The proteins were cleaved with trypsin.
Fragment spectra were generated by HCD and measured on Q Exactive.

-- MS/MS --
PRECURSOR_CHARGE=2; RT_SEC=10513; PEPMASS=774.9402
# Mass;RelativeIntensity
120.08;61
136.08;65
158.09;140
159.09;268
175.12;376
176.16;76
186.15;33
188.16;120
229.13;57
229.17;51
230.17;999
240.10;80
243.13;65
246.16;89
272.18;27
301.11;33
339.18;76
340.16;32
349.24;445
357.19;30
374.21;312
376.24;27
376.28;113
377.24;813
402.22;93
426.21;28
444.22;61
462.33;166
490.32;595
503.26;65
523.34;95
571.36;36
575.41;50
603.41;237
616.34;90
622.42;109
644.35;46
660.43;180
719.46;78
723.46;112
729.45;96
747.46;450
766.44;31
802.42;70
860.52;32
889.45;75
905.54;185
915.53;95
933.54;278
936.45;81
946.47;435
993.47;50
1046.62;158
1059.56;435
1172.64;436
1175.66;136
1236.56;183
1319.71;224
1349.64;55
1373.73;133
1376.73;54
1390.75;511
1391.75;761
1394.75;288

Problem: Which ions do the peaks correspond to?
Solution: y(1) +R at 175.12, y(2) +A at 246.16, y(3) +Q at 374.21, y(4) +E at 503.26, y(5) +L at 616.34, y(6) +W at 802.42, y(7) +S at 889.45, y(8) +G at 946.47, y(9) +L at 1059.56, y(10) +L at 1172.64, b(1) +(+229.16)-F at 377.24, b(2) +L at 490.32, b(3) +L at 603.41, b(4) +G at 660.43, b(5) +S at 747.46, b(6) +W at 933.54, b(7) +L at 1046.62, b(8) +E at 1175.66, y(1)-NH3 at 158.09, y(2)-NH3 at 229.13, y(3)-NH3 at 357.19, b(5)-H2O at 729.45, b(6)-H2O at 915.53, a(1) at 349.24, a(2) at 462.33, a(3) at 575.41, a(5) at 719.46, a(6) at 905.54, int LE at 243.13, int LGSW at 444.22, imm F at 120.08, imm W at 159.09, intact tag at 230.17

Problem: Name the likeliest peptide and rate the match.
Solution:
1. (+229.16)-FLLGSWLEQAR: firm
Another precursor seems to contribute: (+229.16)-GDLEEYGQDLLHTVFK(+229.16), charge 3, m/z 774.75; its peaks: y(1) at 376.28, b(2) at 402.22, y(2) at 523.34, y(3) at 622.42, b(4) at 644.35, y(4) at 723.46, y(5) at 860.52, b(6) at 936.45, b(7) at 993.47, b(9) at 1236.56, b(10) at 1349.64